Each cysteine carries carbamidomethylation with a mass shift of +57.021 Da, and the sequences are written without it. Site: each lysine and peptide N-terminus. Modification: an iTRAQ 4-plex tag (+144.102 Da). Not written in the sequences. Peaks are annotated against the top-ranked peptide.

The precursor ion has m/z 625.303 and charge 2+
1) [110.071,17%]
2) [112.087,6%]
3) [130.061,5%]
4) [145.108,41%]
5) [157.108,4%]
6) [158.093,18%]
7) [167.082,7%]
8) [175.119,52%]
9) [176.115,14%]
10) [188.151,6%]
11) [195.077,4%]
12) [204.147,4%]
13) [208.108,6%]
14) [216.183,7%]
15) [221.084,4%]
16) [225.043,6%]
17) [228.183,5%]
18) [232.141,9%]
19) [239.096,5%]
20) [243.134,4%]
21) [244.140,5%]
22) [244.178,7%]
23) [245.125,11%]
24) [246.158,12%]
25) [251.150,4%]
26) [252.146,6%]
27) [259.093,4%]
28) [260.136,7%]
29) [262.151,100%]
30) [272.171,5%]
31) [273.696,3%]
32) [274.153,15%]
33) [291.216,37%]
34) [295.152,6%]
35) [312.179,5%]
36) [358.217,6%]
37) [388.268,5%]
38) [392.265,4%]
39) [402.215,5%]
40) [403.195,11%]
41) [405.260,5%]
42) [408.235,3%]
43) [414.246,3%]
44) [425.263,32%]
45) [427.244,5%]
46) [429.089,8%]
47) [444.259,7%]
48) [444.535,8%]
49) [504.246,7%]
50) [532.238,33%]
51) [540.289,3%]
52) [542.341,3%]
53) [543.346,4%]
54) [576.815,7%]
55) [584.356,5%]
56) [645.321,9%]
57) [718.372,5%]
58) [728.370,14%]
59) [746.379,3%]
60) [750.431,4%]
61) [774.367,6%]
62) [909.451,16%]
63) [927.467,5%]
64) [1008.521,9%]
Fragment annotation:
- 175.119: y_1
- 262.151: y_2
- 718.372: y_6
- 274.153: b_1
- 403.195: b_2
- 532.238: b_3
- 645.321: b_4
- 774.367: b_5
- 157.108: y_1-H2O
- 158.093: y_1-NH3
- 244.140: y_2-H2O
- 245.125: y_2-NH3
- 246.158: a_1
- 504.246: a_3
- 243.134: int(EI)
- 259.093: int(EE)
- 112.087: imm(R-NH3)
- 145.108: tag ion
Proposed sequence: EEEIEVDSR
Confidence: secure
Mods: only the fixed ones; Molecular formula: C48[13C]3H84N13[15N]O22; Bonds covered: 7 of 8; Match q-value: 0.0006; Residues whose order the peaks leave open: V6-D7

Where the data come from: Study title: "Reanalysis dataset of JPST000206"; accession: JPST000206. Sample origin: Homo sapiens. The sample: strain: HCT116; material: cells; extract: IMAC phosphopeptide enrichment; itraq mix: metastatic clone (116, 117) and non-metastatic parent clone (114, 115). Peptides were produced with trypsin as the protease. Instrument for these spectra: LTQ Orbitrap Velos.